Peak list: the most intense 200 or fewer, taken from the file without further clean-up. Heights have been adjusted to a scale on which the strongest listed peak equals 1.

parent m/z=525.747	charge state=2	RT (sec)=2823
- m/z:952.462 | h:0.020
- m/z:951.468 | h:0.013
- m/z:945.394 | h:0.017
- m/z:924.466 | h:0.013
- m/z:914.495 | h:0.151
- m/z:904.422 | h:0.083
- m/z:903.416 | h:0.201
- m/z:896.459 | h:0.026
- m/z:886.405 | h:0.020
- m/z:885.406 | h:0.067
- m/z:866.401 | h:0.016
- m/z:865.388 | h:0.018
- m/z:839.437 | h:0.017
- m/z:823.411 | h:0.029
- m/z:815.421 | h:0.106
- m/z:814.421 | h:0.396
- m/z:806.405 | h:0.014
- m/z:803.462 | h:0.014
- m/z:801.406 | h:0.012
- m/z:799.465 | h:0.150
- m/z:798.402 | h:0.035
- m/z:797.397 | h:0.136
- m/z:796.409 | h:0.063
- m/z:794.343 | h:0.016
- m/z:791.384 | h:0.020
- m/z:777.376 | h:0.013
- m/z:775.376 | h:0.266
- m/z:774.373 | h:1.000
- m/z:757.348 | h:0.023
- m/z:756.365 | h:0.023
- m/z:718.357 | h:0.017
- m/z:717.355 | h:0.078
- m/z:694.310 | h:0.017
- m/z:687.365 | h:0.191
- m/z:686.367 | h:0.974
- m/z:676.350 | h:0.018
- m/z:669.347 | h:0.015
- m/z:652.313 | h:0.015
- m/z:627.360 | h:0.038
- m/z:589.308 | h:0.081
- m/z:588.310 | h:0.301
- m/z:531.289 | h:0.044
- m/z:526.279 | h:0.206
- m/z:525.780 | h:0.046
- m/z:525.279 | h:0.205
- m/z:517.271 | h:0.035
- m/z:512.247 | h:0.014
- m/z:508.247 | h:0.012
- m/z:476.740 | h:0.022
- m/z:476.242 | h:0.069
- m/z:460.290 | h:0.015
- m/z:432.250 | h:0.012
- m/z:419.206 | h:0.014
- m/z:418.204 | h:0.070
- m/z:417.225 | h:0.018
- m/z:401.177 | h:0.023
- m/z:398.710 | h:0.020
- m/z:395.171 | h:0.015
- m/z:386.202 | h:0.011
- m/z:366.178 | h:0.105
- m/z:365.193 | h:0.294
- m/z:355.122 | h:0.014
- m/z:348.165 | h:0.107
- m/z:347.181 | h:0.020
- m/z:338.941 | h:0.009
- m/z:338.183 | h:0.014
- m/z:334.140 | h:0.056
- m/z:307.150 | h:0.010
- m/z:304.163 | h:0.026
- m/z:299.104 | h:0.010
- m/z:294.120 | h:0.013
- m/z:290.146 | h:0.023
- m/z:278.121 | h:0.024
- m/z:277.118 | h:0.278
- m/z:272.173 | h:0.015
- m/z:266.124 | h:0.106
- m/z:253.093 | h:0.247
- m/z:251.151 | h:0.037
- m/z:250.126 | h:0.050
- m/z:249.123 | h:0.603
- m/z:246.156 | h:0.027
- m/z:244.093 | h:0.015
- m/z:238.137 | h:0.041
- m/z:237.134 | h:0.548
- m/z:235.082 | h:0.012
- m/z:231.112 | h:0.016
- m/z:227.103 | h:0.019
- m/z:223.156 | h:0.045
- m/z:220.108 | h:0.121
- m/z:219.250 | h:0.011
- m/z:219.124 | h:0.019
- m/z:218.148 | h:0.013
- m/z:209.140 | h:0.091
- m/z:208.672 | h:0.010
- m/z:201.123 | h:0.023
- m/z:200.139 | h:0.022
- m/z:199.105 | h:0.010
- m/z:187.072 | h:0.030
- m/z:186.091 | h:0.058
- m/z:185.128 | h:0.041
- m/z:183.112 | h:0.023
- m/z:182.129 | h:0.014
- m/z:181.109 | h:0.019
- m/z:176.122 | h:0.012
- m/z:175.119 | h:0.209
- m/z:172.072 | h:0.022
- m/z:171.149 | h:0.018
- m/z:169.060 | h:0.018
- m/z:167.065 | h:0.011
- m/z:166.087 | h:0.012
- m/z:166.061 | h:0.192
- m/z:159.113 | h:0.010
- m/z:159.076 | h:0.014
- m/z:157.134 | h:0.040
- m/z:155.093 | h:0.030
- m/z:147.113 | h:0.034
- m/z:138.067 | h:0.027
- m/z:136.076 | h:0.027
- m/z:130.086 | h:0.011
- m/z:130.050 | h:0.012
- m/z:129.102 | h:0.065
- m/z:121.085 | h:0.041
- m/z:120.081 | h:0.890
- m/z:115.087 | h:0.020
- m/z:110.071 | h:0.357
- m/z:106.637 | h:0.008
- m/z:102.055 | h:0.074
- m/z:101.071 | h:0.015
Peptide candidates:
- FEGEGLNER	99%
Modifications: none
Molecular formula: C44H67N13O17
Theoretical neutral mass: 1049.4778 Da
Matched intensity: 42%
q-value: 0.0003
Source protein: GDP-mannose 4,6-dehydratase (gmd, Q7WYQ5)
Species: Rhizobium johnstonii
Stretches of unproven order: none
Explained peaks: 102.055 = immonium E, 120.081 = immonium F, 121.085 = immonium F+i, 159.076 = internal EG-CO, 169.060 = internal EG-H2O, 175.119 = y1, 176.122 = y1+i, 187.072 = internal EG, 244.093 = internal NE, 249.123 = a2, 250.126 = a2+i, 277.118 = b2, 278.121 = b2+i, 304.163 = y2, 334.140 = b3, 401.177 = y3-NH3, 418.204 = y3, 419.206 = y3+i, 531.289 = y4, 588.310 = y5, 589.308 = y5+i, 717.355 = y6, 718.357 = y6+i, 756.365 = y7-H2O, 757.348 = y7-NH3, 774.373 = y7, 775.376 = y7+i, 885.406 = y8-H2O, 886.405 = y8-H2O+i, 903.416 = y8, 904.422 = y8+i
Looks chimeric with: HDIPETLAR/2 at m/z 526.28, with 246.156 = y2, 253.093 = b2, 366.178 = b3, 460.290 = y4, 799.465 = y7, 806.405 = b7, 914.495 = y8

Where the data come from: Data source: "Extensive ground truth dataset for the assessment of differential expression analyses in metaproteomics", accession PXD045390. For digestion, trypsin was used. The spectra come from Orbitrap Exploris 480, and fragmentation was by HCD.